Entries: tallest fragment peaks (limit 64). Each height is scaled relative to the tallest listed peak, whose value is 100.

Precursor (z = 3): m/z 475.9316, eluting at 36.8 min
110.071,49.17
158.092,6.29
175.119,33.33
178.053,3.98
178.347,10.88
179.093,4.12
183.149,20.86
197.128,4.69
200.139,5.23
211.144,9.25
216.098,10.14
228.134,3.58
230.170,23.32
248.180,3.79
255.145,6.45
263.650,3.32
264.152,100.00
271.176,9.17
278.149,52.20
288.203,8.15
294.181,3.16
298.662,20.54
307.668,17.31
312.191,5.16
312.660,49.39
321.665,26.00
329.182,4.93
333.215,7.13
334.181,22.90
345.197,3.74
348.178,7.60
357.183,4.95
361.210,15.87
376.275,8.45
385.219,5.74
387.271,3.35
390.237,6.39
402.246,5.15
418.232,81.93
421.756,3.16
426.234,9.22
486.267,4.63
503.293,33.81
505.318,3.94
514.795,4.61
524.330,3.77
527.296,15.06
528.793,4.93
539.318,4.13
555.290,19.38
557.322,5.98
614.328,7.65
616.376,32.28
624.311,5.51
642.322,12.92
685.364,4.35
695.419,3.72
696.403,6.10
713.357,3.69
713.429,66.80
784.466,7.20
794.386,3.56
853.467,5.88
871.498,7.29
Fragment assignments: y1 = 175.119, y2 = 288.203, y3 = 402.246, y4 = 503.293, y5 = 616.376, y6 = 713.429, y7 = 784.466, y8 = 871.498, b1 = 361.210, b2 = 418.232, b3 = 555.290, b3^2 = 278.149, b4 = 642.322, b4^2 = 321.665, b5 = 713.357, b5^2 = 357.183, y1-NH3 = 158.092, y2-NH3 = 271.176, y3-NH3 = 385.219, y4-NH3 = 486.267, y6-H2O = 695.419, y6-NH3 = 696.403, b4-H2O = 624.311, b4-H2O^2 = 312.660, b5-H2O^2 = 348.178, a1 = 333.215, a2 = 390.237, a3 = 527.296, a4 = 614.328, a5 = 685.364, int(PL-CO) = 183.149, int(NI-CO) = 200.139, int(PL) = 211.144, int(TN) = 216.098, int(NI) = 228.134, int(PLT-H2O) = 294.181, int(PLT) = 312.191, int(LTN) = 329.182, int(PLTN) = 426.234, int(PLTNI) = 539.318, imm H = 110.071, tag ion = 230.170
Best match: [TMT6plex]-MGHSAPLTNIR
Estimated probability: 99%
Theoretical neutral mass: 1424.7761 Da; Precursor error: -2.2 ppm; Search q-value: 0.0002; From protein: WD repeat-containing protein 36 (WDR36, Q8NI36); Position in protein: 320-330

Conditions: Species listed for the study: Homo sapiens and Mus musculus. The sample: material: patient-derived xenograft tumor; clinical group: ER-positive breast cancer; fraction: 05. The protease here was trypsin. Acquisition: HCD on LTQ Orbitrap.